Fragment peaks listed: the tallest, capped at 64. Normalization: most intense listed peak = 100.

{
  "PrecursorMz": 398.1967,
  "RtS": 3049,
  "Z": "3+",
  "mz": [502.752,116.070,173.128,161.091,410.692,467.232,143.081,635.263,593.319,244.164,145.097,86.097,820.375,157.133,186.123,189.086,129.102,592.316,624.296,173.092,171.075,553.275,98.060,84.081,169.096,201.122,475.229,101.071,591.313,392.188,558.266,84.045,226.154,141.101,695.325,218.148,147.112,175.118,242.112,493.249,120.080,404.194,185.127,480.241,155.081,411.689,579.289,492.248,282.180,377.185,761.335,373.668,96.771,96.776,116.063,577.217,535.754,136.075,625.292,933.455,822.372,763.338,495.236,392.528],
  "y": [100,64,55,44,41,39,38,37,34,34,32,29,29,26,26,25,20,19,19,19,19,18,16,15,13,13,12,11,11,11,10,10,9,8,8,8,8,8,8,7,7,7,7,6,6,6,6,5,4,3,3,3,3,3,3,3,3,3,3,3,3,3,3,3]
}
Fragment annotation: 84.081 is imm K-NH3 | 86.097 is imm L/I | 129.102 is y1-H2O | 145.097 is int TA-CO | 147.112 is y1 | 155.081 is int TA-H2O | 157.133 is int AI-CO | 161.091 is a2 | 171.075 is b2-H2O | 173.092 is int TA | 185.127 is int AI | 189.086 is b2 | 226.154 is y2-H2O | 242.112 is b3-H2O | 244.164 is y2 | 392.188 is precursor-H2O³⁺ | 404.194 is y3 | 410.692 is y6²⁺ | 467.232 is y7²⁺ | 475.229 is y4 | 502.752 is y8²⁺ | 553.275 is y9²⁺ | 577.217 is int K[Carbamidomethyl]C[Carbamidomethyl]AC[Carbamidomethyl] | 635.263 is y5 | 820.375 is y6 | 933.455 is y7
Shortlist:
1. STAIK[Carbamidomethyl]C[Carbamidomethyl]AC[Carbamidomethyl]PK - 90%
Modifications: carbamidomethylation on K5, carbamidomethylation on C6 and carbamidomethylation on C8
Elemental formula: C48H85N15O16S2
Residues the ladder does not order: none

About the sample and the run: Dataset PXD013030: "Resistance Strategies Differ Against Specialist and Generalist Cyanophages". Recorded for this sample: organism: Synechococcus; treatment: cyanophage infection. Digestion protease: trypsin. Instrument: Q Exactive (fragmentation by HCD).